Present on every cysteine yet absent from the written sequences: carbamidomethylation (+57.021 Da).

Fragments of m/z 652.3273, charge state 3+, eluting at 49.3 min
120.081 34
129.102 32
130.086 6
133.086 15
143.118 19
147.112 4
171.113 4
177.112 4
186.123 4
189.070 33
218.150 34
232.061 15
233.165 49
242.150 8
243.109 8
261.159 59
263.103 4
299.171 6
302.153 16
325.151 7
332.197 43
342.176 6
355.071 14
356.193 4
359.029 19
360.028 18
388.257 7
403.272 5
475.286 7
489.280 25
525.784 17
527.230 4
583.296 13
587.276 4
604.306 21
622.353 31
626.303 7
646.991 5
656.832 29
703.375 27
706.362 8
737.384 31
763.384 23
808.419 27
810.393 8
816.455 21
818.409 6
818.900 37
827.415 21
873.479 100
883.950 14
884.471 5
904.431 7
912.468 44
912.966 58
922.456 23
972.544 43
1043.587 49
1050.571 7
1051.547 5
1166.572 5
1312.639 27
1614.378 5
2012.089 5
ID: MGIQNVFDKNADFSGIAK
Chance of being right: 99%
Calculated monoisotopic mass: 1953.9618 Da
Species: Homo sapiens
Precursor neutral mass: 1953.960 Da
Residues the ladder does not order: G15-I16
Fragment matches: 120.08: imm. F, 129.10: y1-18, 130.09: y1-17, 143.12: internal GI-28, 147.11: y1, 171.11: internal GI, 189.07: b2, 218.15: y2, 242.15: internal IQ, 243.11: internal QN, 263.10: internal FD, 299.17: internal GIQ, 302.15: b3, 342.18: internal QNV, 356.19: internal IQN, 388.26: y4, 475.29: y5, 525.78: y10^2, 527.23: b5-17, 583.30: y11^2, 622.35: y6, 626.30: b6-17, 656.83: y12^2, 706.36: y13^2, 737.38: y7, 763.38: y14^2, 808.42: y8, 818.41: y15-18^2, 818.90: y15-17^2, 827.42: y15^2, 883.95: y16^2, 912.47: y17^2, 912.97: y17^2 iso1, 922.46: y9, 1050.57: y10, 1312.64: y12

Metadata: Taxon: Homo sapiens. Proteins were subjected to digestion with trypsin. The technique used to fragment the peptides was HCD.